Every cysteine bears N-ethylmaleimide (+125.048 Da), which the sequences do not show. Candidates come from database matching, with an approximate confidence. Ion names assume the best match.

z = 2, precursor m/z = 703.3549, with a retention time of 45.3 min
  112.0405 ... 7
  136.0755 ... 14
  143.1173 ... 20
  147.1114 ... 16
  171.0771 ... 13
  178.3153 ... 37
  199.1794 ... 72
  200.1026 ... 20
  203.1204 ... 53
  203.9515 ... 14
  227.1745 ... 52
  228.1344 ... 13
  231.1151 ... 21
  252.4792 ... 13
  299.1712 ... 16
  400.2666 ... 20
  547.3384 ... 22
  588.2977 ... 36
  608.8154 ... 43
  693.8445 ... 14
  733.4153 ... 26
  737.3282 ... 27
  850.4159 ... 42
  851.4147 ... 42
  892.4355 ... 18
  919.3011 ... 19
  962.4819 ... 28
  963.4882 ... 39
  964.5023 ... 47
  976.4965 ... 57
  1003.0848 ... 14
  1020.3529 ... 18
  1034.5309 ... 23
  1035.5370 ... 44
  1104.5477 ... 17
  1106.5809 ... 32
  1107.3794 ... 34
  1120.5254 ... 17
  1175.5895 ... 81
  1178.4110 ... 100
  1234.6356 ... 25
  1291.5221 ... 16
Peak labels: 147.1114 y1 +K, 400.2666 y3 +PR, 547.3384 y4 +F, 733.4153 y5 +W, 976.4965 y7 +NE, 1104.5477 y8 +Q, 1175.5895 y9 +A, 588.2977 y9++, 231.1151 b2 +MV, 203.1204 a2, 299.1712 int(VAQ)
ID: MVAQNEWFPRK (0.99)
Mods: none; Chemical formula: C64H96N18O16S; Calculated monoisotopic mass: 1404.6972 Da; Precursor mass error: -1.4 ppm; Matched intensity: 29%; Backbone bonds with an ion: 7 of 10; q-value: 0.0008; Precursor neutral mass: 1404.695 Da; Order not fixed by the main ion series: M1-V2, N5-E6, P9-R10

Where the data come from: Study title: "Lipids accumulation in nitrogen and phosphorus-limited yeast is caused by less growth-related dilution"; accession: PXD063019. Organisms in this study: Yarrowia lipolytica and Rhodotorula toruloides. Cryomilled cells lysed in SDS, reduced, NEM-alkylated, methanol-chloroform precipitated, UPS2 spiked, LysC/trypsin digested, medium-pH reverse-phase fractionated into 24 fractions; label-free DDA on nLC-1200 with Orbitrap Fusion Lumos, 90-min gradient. Experimental condition: strain: IFO0880; material: cells; method: label-free data-dependent acquisition, Orbitrap Fusion Lumos. The sample was digested using trypsin. Note that fragmentation was by HCD.